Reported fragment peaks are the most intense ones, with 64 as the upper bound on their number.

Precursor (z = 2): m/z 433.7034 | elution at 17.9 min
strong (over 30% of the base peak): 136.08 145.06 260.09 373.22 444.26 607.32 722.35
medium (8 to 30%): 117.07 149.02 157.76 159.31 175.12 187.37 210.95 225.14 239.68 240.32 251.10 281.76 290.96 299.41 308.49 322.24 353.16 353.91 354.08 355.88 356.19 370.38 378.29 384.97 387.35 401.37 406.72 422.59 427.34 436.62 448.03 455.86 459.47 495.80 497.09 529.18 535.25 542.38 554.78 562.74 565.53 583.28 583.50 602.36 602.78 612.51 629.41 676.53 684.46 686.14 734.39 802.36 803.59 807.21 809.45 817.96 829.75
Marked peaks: y1 +R (175.12); y3 +PT (373.22); y4 +A (444.26); y5 +Y (607.32); y6 +D (722.35); b2 +SG (145.06); b3 +D (260.09); y3-NH3 (356.19); a2 (117.07); Imm-Y (136.08)
Matches:
1. SGDYAPTR 99%
Modifications: none
Chemical formula: C36H55N11O14
Error: -0.9 ppm
Share of listed intensity explained: 40%
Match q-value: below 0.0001
Protein match: 26S proteasome non-ATPase regulatory subunit 4 homolog (CHLRE_16g663500v5, A0A2K3CTP8)
Position in protein: 16-23
Precursor neutral mass: 865.392 Da
Residues whose order the peaks leave open: S1-G2, P6-T7

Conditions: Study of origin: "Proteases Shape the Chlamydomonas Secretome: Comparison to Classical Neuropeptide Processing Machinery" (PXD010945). organism=Chlamydomonas reinhardtii. Conditions of this sample: material: soluble secretome of mating gametes; extract: SDS-PAGE gel slice, tryptic digest. Digest: trypsin. The experiment used Orbitrap Fusion as its mass spectrometer.